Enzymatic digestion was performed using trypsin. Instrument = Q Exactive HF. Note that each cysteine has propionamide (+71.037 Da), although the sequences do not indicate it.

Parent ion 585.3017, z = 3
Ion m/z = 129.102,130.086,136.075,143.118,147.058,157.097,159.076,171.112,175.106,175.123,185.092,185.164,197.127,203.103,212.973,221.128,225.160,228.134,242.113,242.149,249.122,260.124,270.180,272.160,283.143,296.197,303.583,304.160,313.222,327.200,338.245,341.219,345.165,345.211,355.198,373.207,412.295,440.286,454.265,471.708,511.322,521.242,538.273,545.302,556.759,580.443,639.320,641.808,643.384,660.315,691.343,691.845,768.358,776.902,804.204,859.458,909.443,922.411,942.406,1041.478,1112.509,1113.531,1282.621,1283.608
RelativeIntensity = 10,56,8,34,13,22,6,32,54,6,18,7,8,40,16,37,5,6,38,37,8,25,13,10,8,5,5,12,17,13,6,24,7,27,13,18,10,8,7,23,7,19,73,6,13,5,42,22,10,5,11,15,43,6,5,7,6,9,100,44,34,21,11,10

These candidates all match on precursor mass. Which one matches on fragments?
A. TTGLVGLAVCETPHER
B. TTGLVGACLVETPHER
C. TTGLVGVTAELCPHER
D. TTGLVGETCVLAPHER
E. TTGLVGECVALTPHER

It's A: TTGLVGLAVCETPHER. Count the b and y ions that match: 16 for A, 10 for B, 8 for C, 8 for D and 9 for E.

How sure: confident, 99%
Assigned peaks:
  942.406 y7
  538.273 y4
  175.106 a2
  1041.478 y8
  768.358 y6
  639.320 y5
  203.103 b2
  242.113 b3-18
  242.149 GLA internal
  1112.509 y9
  143.118 GL-28 internal
  171.112 GL internal
  345.211 a4
  260.124 b3
  341.219 VGLA internal
  471.708 y7^2
  157.097 VG internal
  641.808 y11^2
  521.242 y8^2
  373.207 b4
  185.092 b2-18
  691.845 y12^2 iso1
  327.200 GLVG internal
  556.759 y9^2
  270.180 GLV internal
  355.198 b4-18
  304.160 y2
  1282.621 y11
  691.343 y12^2
  272.160 TGL internal
  129.102 VG-28 internal
  454.265 b5-18
  159.076 TG internal